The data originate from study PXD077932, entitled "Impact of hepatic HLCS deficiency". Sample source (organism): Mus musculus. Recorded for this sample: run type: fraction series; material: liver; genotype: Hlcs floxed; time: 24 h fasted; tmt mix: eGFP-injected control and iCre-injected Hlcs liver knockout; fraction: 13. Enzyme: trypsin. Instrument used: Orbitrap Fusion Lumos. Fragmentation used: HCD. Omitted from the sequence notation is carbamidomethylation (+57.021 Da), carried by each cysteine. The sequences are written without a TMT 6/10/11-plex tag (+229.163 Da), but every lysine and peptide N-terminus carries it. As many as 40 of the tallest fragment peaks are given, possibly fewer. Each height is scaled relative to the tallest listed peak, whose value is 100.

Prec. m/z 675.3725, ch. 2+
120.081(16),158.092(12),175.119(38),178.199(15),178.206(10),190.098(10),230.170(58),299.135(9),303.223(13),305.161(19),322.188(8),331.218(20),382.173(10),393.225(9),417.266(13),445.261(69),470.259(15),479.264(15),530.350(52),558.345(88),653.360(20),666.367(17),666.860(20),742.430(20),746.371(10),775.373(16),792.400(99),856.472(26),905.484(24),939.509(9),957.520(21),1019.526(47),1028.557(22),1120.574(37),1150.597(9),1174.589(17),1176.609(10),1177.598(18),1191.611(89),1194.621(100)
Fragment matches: 175.119 (y1 +R), 322.188 (y2 +F), 393.225 (y3 +A), 792.400 (y7), 905.484 (y8 +L), 1019.526 (y9 +N), 331.218 (b1 +T), 445.261 (b2 +N), 558.345 (b3 +L), 742.430 (b5 +PS), 856.472 (b6 +N), 957.520 (b7 +T), 1028.557 (b8 +A), 158.092 (y1-NH3), 305.161 (y2-NH3), 775.373 (y7-NH3), 939.509 (b7-H2O), 303.223 (a1), 417.266 (a2), 530.350 (a3), 666.367 (parent-H2O++), 666.860 (parent-NH3++), 299.135 (int(PSN)), 120.081 (immonium F), 230.170 (cleaved tag)
Assignment: TNLPSNTAFR
Probability correct: 0.99
PTMs: only the fixed ones | Formula: C56[13C]4H97N16[15N]O18 | Matched intensity: 66% | Cleavages seen: 8 of 9 | Precursor neutral mass: 1348.730 Da